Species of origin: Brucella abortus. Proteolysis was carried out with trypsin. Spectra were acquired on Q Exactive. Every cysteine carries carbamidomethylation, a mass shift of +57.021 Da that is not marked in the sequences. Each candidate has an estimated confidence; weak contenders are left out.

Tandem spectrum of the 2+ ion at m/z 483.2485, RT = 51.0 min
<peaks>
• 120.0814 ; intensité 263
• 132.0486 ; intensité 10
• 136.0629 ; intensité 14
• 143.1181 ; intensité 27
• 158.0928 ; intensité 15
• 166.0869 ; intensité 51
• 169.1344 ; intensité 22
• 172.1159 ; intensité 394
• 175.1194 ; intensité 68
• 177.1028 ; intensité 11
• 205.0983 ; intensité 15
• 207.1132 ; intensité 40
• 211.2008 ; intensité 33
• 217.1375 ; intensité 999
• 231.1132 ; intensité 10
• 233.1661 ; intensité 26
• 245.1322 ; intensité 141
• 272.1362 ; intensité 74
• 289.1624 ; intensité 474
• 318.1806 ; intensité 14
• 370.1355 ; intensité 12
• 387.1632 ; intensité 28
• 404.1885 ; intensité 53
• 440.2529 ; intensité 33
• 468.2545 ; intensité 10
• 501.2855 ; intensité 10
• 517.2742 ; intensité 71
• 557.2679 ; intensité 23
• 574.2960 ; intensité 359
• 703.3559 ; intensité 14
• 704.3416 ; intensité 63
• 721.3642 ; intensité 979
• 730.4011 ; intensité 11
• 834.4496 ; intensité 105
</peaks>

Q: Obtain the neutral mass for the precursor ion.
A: Result 964.482 Da; calc: (m/z − 1.00728) × 2.

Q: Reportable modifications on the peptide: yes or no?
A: Nope.

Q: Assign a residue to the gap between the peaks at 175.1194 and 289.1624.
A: The spacing comes out at 114.0430. That corresponds to asparagine (N), residue mass 114.0429.

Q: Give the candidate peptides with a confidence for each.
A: {"MIFGLDNR": 0.99}

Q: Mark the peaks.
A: a2 = 217.1375, y6 = 721.3642, y2 = 289.1624, y5 = 574.2960, imm. F = 120.0814, b2 = 245.1322, y7 = 834.4496, y2-17 = 272.1362, y4 = 517.2742, y1 = 175.1194, y6-17 = 704.3416, y3 = 404.1885, y3-17 = 387.1632, y5-17 = 557.2679, y1-17 = 158.0928, FG internal = 205.0983, y6-18 = 703.3559, IFG internal = 318.1806, FG-28 internal = 177.1028

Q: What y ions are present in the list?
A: y1, y2, y3, y4, y5, y6 and y7.

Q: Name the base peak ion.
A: m/z 217.1375 = a2; the first 2 residues (MI), charge 1+, minus CO.

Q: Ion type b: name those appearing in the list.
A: b2.

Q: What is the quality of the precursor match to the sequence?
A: The computed m/z is 483.2473; the error is therefore +2.5 ppm.